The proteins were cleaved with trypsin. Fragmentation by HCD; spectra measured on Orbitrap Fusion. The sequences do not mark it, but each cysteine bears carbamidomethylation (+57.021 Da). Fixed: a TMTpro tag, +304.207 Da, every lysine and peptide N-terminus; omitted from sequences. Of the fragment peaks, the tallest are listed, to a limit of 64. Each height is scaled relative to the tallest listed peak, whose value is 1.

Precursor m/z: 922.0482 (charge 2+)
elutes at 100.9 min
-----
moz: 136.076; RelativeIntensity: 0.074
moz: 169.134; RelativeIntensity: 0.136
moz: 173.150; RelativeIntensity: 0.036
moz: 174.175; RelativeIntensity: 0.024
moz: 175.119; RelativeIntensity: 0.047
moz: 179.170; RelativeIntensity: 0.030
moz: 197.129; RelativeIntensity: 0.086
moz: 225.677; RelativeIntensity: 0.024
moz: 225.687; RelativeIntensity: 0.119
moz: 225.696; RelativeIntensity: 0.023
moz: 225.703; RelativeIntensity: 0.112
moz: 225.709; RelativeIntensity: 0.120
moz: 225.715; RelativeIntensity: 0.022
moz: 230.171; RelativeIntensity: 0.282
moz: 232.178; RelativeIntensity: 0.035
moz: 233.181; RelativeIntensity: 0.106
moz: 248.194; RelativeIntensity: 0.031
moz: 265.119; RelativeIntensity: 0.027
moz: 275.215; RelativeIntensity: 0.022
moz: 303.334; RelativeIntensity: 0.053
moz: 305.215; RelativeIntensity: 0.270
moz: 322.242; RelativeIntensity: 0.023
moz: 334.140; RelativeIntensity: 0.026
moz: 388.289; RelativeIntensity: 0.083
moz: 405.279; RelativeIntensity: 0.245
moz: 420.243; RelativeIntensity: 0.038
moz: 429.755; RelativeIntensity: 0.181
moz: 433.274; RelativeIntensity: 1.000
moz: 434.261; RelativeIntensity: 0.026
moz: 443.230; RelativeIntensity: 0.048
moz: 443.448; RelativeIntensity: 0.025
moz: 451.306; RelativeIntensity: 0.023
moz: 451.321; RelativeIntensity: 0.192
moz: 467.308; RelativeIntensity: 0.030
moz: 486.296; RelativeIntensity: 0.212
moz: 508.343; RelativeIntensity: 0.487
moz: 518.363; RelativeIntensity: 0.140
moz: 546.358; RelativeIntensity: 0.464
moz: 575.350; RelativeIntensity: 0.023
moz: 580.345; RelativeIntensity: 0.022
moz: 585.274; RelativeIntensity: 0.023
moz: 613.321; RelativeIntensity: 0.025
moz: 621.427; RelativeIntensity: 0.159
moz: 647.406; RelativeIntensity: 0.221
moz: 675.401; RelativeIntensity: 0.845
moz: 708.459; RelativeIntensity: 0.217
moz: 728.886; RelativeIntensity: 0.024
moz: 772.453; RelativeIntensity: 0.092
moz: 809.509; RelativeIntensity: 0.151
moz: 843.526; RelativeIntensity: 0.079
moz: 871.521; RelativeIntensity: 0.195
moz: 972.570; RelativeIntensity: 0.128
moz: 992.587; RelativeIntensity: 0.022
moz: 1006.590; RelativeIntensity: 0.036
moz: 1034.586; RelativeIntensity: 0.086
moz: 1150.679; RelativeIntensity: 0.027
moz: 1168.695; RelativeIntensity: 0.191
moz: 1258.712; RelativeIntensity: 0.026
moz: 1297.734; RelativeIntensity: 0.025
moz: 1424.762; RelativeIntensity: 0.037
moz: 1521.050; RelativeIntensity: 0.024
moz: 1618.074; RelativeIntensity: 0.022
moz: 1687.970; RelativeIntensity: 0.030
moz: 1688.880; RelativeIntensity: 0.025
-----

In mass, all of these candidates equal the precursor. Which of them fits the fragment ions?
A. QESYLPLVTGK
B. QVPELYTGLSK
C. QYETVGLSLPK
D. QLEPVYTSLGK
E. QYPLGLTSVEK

Which one? D, QLEPVYTSLGK. The b and y ions that match come to 4 for A, 7 for B, 2 for C, 14 for D and 4 for E.

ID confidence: 0.99
Peak identities: 136.076 [immonium Y], 169.134 [PV-CO internal], 197.129 [PV internal], 265.119 [YT internal], 305.215 [intact tag], 405.279 [a1], 433.274 [b1], 451.321 [y1], 508.343 [y2], 518.363 [a2], 546.358 [b2], 621.427 [y3], 647.406 [a3], 675.401 [b3], 708.459 [y4], 772.453 [b4], 809.509 [y5], 843.526 [a5], 871.521 [b5], 972.570 [y6], 1006.590 [a6], 1034.586 [b6], 1150.679 [y8-H2O], 1168.695 [y8], 1297.734 [y9]